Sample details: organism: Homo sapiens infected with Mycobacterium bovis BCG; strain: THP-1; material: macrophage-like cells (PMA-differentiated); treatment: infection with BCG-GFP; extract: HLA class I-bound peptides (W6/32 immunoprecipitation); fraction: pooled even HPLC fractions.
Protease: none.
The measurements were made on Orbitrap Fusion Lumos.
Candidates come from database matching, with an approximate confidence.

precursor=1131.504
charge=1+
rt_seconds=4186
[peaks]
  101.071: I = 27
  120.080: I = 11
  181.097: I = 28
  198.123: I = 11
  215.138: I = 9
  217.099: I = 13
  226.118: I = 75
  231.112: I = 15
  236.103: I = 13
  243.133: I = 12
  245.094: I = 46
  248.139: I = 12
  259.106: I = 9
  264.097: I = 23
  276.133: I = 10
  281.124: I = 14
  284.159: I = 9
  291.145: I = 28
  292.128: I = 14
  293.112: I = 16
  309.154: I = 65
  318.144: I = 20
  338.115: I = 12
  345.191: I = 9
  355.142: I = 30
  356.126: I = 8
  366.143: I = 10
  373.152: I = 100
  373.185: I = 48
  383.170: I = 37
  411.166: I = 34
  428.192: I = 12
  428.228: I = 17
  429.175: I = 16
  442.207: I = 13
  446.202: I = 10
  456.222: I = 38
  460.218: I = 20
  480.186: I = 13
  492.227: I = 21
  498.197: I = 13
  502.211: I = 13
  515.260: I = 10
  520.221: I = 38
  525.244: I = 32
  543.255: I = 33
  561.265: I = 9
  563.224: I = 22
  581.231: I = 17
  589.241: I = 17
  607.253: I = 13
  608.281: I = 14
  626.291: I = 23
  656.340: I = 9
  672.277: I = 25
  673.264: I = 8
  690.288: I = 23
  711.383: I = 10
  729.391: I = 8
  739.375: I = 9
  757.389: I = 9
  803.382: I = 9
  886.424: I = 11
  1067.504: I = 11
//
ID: M[+15.9949]PQFSTIEY - 99%
Calculated mass: 1130.4954 Da
Observed mass: 1130.497 Da
Order not fixed by the main ion series: M1-P2, T6-Y9
Ion assignments: b3 (373.152), b3-CH4SO (309.154), PQF internal (373.185), b2 (245.094), b4 (520.221), b4-CH4SO (456.222), b5-CH4SO (543.255), b2-CH4SO (181.097), imm Q (101.071), b6-H2O (690.288), a4 (492.227), PQFS internal (460.218), b5-H2O (589.241), y2-H2O (293.112), b5 (607.253), a2 (217.099), b4-H2O (502.211), p-CH4SO (1067.504), imm F (120.080), PQFST internal (561.265), b7-H2O (803.382), b7-CH4SO (757.389)